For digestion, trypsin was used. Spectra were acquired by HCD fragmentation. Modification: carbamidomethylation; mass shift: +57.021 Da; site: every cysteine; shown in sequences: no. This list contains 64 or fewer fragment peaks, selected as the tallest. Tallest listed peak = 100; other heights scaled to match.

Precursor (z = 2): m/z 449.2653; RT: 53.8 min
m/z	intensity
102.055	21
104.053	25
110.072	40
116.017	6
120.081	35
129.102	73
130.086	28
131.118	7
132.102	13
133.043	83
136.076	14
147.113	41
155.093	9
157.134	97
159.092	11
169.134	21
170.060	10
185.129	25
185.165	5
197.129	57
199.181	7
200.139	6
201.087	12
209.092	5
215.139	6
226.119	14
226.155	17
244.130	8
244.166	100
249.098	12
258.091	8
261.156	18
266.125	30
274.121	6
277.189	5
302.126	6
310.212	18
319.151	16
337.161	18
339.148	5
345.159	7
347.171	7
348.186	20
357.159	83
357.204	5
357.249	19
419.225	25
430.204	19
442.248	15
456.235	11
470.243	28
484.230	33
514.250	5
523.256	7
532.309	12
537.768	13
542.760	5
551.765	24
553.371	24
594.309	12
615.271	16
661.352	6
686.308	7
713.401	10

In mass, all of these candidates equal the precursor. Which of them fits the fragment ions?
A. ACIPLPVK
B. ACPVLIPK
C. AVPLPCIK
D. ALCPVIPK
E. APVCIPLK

Option D: ALCPVIPK.

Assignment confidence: confident, 99%
Marked peaks: 129.102 y1-H2O | 130.086 y1-NH3 | 133.043 imm C(cam) | 147.113 y1 | 157.134 a2 | 185.129 b2 | 226.155 y2-H2O | 244.166 y2 | 277.189 y5²⁺ | 310.212 int PVI | 345.159 b3 | 357.159 int CPV | 357.204 y6²⁺ | 357.249 y3 | 470.243 int LCPV | 553.371 y5 | 713.401 y6
Probably co-isolated: HQAFMAELASNK (3+, m/z 449.56): 261.156 y2 | 266.125 b2 | 337.161 b3 | 348.186 y3 | 419.225 y4 | 484.230 b4 | 532.309 y5 | 615.271 b5 | 661.352 y6 | 686.308 b6